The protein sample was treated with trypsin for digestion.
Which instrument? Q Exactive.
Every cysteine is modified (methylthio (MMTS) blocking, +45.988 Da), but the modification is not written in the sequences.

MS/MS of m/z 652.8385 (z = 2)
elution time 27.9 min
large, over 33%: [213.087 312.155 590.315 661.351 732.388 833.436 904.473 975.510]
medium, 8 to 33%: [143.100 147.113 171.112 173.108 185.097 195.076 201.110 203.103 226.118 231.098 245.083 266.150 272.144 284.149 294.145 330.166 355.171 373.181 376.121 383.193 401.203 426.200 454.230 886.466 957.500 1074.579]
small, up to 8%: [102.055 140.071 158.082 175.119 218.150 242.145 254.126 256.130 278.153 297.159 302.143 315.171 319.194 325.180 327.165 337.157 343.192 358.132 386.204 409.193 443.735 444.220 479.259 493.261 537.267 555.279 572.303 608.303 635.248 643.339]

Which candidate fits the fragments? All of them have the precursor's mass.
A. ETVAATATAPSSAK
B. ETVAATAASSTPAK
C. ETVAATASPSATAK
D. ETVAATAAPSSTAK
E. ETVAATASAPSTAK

D, sequence ETVAATAAPSSTAK. Matches (b and y ions) = 11 for A, 12 for B, 12 for C, 14 for D and 12 for E.

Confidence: high
Peak annotations:
ion	m/z
a1	102.055
y1	147.113
internal VA	171.112
a2	203.103
b2-H2O	213.087
y2	218.150
b2	231.098
internal APS	256.130
b3-H2O	312.155
y3	319.194
internal AAPS	327.165
b3	330.166
b4-H2O	383.193
b4	401.203
y10-H2O 2+	443.735
b5-H2O	454.230
y5	493.261
b6-H2O	555.279
y6-H2O	572.303
y6	590.315
y7-H2O	643.339
y7	661.351
y8	732.388
y9	833.436
y10-H2O	886.466
y10	904.473
y11-H2O	957.500
y11	975.510
y12	1074.579